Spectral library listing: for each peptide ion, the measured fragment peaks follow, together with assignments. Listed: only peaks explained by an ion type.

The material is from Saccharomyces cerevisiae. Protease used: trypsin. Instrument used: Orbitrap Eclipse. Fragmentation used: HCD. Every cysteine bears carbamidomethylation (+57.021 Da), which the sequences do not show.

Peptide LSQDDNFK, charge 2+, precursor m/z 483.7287
173.128 424 a2
201.123 190 b2
216.097 73 int. SQ
294.181 109 y2
345.103 45 int. DDN
374.666 106 y6-H2O²⁺
408.222 151 y3
523.251 162 y4
638.276 419 y5
749.312 335 y6-NH3
766.339 397 y6
835.357 122 y7-H2O
853.366 999 y7
Estimated probability: 99%

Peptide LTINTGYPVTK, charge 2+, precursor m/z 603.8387
187.143 625 a2
197.128 272 b2-H2O
200.139 287 int. IN-CO
215.138 542 b2
228.134 200 int. IN
310.212 267 b3-H2O
444.281 698 y4
487.772 189 y9-H2O²⁺
664.363 380 y6
765.414 570 y7
862.422 346 y8-NH3
879.453 999 y8
975.509 235 y9-NH3
992.537 622 y9
1093.577 207 y10
Estimated probability: 99%

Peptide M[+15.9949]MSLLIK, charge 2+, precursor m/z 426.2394
260.196 515 y2
314.208 315 int. SLL
373.279 287 y3
394.239 999 parent-CH4SO²⁺
486.362 197 y4
528.285 453 b5-CH4SO
573.398 535 y5
704.437 296 y6
Estimated probability: 98%

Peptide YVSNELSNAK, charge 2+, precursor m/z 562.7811
158.092 18 int. NA-CO
186.086 18 int. NA
200.139 68 y2-H2O
202.082 27 int. SN
218.149 18 y2
235.143 728 a2
263.139 168 b2
331.124 40 int. SNE
332.192 41 y3
350.170 18 b3
402.198 17 y4-NH3
419.224 138 y4
444.206 19 int. SNEL
532.308 106 y5
553.773 31 parent-H2O²⁺
554.269 39 parent-NH3²⁺
661.349 78 y6
775.393 95 y7
844.412 37 y8-H2O
845.401 66 y8-NH3
862.424 999 y8
961.490 90 y9
Estimated probability: 99%